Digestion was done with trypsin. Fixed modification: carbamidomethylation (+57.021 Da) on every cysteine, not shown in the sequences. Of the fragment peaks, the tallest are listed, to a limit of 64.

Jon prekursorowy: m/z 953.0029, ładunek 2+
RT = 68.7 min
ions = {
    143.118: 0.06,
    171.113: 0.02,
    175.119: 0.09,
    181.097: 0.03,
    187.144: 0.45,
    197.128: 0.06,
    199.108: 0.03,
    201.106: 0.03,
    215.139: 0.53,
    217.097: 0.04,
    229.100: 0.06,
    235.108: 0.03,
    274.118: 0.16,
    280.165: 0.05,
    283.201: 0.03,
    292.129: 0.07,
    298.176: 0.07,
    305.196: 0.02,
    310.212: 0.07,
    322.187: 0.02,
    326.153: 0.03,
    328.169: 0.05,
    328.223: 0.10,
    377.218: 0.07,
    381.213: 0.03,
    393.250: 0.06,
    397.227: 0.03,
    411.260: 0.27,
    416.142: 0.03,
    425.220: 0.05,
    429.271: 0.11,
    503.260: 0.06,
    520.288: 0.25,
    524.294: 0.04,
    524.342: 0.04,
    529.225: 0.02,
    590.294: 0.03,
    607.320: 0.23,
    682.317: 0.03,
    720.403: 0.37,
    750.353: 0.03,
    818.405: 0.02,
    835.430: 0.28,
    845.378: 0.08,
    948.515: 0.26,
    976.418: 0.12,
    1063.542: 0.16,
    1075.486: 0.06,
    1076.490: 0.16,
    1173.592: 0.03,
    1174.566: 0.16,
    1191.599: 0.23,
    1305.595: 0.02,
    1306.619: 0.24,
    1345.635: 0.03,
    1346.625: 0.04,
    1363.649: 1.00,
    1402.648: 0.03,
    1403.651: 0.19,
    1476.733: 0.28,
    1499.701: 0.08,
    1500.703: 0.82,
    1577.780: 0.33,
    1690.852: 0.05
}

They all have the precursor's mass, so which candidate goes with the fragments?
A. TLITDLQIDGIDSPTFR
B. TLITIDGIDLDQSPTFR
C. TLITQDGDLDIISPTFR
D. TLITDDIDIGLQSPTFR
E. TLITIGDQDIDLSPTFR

TLITIGDQDIDLSPTFR, labeled E.

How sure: very strong, 99%
Matched peaks: 1363.649 is y12 | 215.139 is b2 | 187.144 is a2 | 720.403 is y6 | 1577.780 is y14 | 1476.733 is y13 | 835.430 is y7 | 411.260 is b4-H2O | 948.515 is y8 | 520.288 is y4 | 1306.619 is y11 | 607.320 is y5 | 1191.599 is y10 | 1063.542 is y9 | 1174.566 is y10-NH3 | 429.271 is b4 | 328.223 is b3 | 175.119 is y1 | 298.176 is internal LSP | 310.212 is b3-H2O | 143.118 is internal IG-CO | 503.260 is y4-NH3 | 197.128 is b2-H2O | 280.165 is internal LSP-H2O | 1690.852 is y15 | 1346.625 is y12-NH3 | 524.342 is b5-H2O | 199.108 is internal PT | 416.142 is internal GDQD | 590.294 is y5-NH3 | 181.097 is internal PT-H2O | 1173.592 is y10-H2O | 1345.635 is y12-H2O | 171.113 is internal IG | 818.405 is y7-NH3 | 322.187 is y2
Probably co-isolated: FSGIPPMVVMYSQYER (2+), giving 235.108 is b2 | 292.129 is b3 | 682.317 is y5 | 845.378 is y6 | 976.418 is y7 | 1075.486 is y8 | 1305.595 is y10 | 1402.648 is y11 | 1499.701 is y12